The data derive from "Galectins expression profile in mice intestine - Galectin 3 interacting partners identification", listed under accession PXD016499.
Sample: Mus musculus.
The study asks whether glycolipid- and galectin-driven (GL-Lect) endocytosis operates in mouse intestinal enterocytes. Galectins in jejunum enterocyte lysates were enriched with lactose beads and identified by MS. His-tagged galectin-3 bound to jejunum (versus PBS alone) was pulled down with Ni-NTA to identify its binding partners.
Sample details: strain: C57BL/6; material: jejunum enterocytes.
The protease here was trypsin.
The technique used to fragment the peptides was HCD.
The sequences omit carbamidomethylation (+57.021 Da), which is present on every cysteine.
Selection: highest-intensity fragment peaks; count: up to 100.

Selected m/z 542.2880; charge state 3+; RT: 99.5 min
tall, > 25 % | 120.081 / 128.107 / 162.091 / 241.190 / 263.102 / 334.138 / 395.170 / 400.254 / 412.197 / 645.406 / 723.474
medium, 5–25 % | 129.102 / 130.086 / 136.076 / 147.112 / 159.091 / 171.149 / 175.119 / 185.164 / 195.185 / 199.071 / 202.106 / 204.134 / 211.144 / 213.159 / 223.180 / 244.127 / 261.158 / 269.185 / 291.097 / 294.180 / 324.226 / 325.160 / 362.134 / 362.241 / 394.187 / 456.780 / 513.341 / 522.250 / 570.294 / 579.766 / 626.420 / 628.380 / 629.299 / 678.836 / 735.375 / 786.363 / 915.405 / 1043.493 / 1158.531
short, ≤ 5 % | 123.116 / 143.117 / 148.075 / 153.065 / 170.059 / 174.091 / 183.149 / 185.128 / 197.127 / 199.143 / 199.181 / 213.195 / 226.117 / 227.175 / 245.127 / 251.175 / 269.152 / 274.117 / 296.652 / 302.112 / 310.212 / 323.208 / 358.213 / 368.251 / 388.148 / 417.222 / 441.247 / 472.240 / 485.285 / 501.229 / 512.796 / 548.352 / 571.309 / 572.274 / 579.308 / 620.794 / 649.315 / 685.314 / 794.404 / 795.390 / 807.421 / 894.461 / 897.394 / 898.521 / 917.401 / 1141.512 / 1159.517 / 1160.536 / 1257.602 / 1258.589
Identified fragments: 147.11 y(1) +K; 294.18 y(2) +F; 441.25 y(3) +F; 570.29 y(4) +E; 685.31 y(5) +D; 786.36 y(6) +T; 915.41 y(7) +E; 1043.49 y(8) +K; 522.25 y(8) 2+; 1158.53 y(9) +D; 579.77 y(9) 2+; 1257.60 y(10) +V; 629.30 y(10) 2+; 678.84 y(11) 2+ +V; 735.38 y(12) 2+ +L; 269.19 b(2) +(ac)-LL; 368.25 b(3) +V; 129.10 y(1)-H2O; 130.09 y(1)-NH3; 897.39 y(7)-H2O; 1141.51 y(9)-NH3; 620.79 y(10)-NH3 2+; 251.18 b(2)-H2O; 128.11 a(1); 241.19 a(2); 472.24 int(VDKE); 120.08 Imm-F
Top hit: (ac)-LLVVDKETDEFFK (80%)